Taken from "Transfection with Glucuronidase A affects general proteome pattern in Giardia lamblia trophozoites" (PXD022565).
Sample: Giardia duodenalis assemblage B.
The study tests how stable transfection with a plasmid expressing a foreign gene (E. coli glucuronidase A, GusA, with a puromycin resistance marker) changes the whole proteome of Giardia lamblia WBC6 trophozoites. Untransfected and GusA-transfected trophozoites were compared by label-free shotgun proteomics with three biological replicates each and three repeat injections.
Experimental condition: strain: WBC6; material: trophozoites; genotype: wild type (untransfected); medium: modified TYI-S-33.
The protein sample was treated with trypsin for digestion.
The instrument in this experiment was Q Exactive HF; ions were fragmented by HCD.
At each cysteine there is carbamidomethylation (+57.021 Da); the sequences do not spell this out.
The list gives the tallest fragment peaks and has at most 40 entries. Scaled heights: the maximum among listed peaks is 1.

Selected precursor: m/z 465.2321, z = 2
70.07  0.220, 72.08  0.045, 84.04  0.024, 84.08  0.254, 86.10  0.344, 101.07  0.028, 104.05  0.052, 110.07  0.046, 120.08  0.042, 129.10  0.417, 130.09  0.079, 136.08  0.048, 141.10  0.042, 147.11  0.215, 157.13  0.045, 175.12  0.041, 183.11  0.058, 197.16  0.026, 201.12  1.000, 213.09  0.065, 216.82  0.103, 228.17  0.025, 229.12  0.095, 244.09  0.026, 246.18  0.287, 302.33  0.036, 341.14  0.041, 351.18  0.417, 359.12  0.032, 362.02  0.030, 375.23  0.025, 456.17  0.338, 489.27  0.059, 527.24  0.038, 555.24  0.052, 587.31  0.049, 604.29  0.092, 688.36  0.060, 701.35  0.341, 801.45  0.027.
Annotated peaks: 70.07 (P immonium); 72.08 (V immonium); 84.04 (Q-NH3 immonium); 84.08 (K-NH3 immonium); 86.10 (L/I immonium); 101.07 (Q immonium); 129.10 (y1-H2O); 130.09 (y1-NH3); 147.11 (y1); 201.12 (a2); 213.09 (internal-PD); 228.17 (y2-H2O); 229.12 (b2); 244.09 (internal-DQ); 246.18 (y2); 341.14 (internal-PDQ); 351.18 (y6 2+); 359.12 (internal-DQD); 456.17 (internal-PDQD); 489.27 (y4); 555.24 (internal-PDQDV); 604.29 (y5); 701.35 (y6)
Assignment: DLPDQDVK - almost certain, 99%
Calculated mass: 928.4502 Da
Matched intensity: 85%
Cleavages seen: 5 of 7
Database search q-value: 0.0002
Measured neutral mass: 928.450 Da
Order not shown by the fragments: D1-L2, Q5-D6